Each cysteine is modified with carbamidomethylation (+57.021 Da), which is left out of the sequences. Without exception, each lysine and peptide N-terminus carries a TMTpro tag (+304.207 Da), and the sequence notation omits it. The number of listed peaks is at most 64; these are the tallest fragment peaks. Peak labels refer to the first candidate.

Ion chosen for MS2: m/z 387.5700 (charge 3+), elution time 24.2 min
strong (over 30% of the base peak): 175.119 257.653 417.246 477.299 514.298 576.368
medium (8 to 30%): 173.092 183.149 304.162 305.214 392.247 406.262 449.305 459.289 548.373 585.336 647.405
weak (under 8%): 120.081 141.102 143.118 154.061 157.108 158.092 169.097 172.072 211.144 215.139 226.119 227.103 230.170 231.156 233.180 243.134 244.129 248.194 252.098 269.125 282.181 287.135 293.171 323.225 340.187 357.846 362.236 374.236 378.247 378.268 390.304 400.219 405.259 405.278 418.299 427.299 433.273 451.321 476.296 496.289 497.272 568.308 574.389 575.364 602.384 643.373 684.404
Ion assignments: 175.119: y_1 +R | 304.162: y_2 +E | 417.246: y_3 +I | 514.298: y_4 +P | 257.653: y_4^2 | 585.336: y_5 +A | 293.171: y_5^2 | 684.404: y_6 +V | 406.262: b_1 +T | 477.299: b_2 +A | 576.368: b_3 +V | 647.405: b_4 +A | 157.108: y_1-18 | 158.092: y_1-17 | 287.135: y_2-17 | 400.219: y_3-17 | 496.289: y_4-18 | 497.272: y_4-17 | 568.308: y_5-17 | 459.289: b_2-18 | 378.268: a_1 | 449.305: a_2 | 548.373: a_3 | 141.102: int AP-28 | 169.097: int AP | 183.149: int PI-28 | 211.144: int PI | 215.139: int IE-28 | 243.134: int IE | 282.181: int API | 340.187: int PIE | 305.214: cleaved tag
Peptide candidates:
* TAVAPIER	99%
Chemical formula: C45[13C]7H90N12[15N]2O15
Calculated monoisotopic mass: 1159.6886 Da
Backbone bonds with an ion: 7 of 7
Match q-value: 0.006
Order taken from the database: none

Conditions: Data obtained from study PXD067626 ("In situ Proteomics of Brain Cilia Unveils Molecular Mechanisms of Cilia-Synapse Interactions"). The analysed material came from Mus musculus. Sample conditions: extract: streptavidin-enriched biotinylated proteins; fraction: fraction 4. Enzyme: trypsin. Which fragmentation method? HCD.